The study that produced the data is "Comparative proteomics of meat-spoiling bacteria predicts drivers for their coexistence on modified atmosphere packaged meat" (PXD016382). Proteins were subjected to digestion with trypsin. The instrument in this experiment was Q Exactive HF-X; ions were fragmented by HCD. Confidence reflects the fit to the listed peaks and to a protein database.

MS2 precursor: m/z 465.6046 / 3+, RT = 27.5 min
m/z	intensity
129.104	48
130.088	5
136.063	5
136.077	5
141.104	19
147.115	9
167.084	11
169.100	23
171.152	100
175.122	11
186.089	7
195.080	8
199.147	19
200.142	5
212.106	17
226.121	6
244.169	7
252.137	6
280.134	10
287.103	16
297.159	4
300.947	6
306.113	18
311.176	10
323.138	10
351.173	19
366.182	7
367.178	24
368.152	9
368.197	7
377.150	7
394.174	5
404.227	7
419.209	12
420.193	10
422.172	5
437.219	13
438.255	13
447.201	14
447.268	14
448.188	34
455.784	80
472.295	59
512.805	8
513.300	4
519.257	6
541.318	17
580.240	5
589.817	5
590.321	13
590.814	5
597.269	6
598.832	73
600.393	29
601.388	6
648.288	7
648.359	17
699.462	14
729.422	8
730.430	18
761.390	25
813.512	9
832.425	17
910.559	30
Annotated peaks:
| m/z | ion |
|---|---|
| 175.12 | y1 |
| 472.30 | y4 |
| 600.39 | y5 |
| 699.46 | y6 |
| 813.51 | y7 |
| 910.56 | y8 |
| 455.78 | y8++ |
| 512.81 | y9++ |
| 541.32 | y10++ |
| 598.83 | y11++ |
| 199.15 | b2 |
| 447.27 | y8-NH3++ |
| 590.32 | y11-NH3++ |
| 171.15 | a2 |
| 212.11 | int. NP |
| 287.10 | int. N(+0.98)GN |
| 311.18 | int. PNV |
Rank 1: VVN(+0.98)GNPNVKPVTR [firm, 98%]
PTMs: deamidation on N3; Molecular formula: C60H103N19O19; Theoretical neutral mass: 1393.7678 Da; Intensity explained: 50%; Bonds covered: 9 of 12; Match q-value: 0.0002; From protein: Catabolite control protein A (ccpA, A0A1D2KYW2); Position in protein: 22-34; Species: Brochothrix thermosphacta; Order not fixed by the main ion series: P10-T12